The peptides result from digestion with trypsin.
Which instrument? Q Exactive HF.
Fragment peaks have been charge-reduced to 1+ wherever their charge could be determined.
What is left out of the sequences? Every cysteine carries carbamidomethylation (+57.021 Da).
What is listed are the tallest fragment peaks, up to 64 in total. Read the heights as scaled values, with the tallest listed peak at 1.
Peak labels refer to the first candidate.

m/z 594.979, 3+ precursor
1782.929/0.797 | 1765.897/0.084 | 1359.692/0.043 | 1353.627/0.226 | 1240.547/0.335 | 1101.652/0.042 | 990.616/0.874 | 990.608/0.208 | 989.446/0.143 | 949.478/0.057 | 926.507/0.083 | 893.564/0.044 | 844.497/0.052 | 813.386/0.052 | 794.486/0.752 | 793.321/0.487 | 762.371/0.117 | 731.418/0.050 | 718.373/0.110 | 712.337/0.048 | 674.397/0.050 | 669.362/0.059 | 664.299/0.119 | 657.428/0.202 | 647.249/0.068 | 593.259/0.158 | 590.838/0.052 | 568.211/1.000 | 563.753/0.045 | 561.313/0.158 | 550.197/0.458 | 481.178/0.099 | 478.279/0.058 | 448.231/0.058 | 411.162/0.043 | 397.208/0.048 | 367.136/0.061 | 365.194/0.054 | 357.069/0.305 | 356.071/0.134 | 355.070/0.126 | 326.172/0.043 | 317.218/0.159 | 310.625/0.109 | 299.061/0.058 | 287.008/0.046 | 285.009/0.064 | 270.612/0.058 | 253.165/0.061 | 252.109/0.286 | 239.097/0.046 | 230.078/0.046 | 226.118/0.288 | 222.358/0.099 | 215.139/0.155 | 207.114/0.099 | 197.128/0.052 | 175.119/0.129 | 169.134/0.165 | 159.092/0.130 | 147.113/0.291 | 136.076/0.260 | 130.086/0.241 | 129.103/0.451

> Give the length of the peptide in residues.
16 residues.

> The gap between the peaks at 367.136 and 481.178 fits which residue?
A gap of 114.042 fits asparagine (N), residue mass 114.043.

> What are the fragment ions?
147.113: y1, 317.218: y3, 657.428: y6, 794.486: y7, 893.564: y8, 990.608: y9, 252.109: b2, 367.136: b3, 481.178: b4, 568.211: b5, 793.321: b7, 989.446: b9, 563.753: b10(2+), 1240.547: b11, 1353.627: b12, 762.371: b14(2+), 129.103: y1-H2O, 130.086: y1-NH3, 550.197: b5-H2O, 647.249: b6-H2O, 1782.929: parent, 169.134: internal PV-CO, 197.128: internal PV, 226.118: internal PQ, 230.078: internal ND, 365.194: internal HNL, 448.231: internal PVHN, 478.279: internal HNLI, 561.313: internal PVHNL, 674.397: internal PVHNLI

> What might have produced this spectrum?
HNDNSPQPVHNLIGLK (confidence 0.99)

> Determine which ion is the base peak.
Assignment for m/z 568.211: b5, i.e. the first 5 residues (HNDNS), charge 1+.

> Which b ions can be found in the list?
b2, b3, b4, b5, b7, b9, b10, b11, b12 and b14.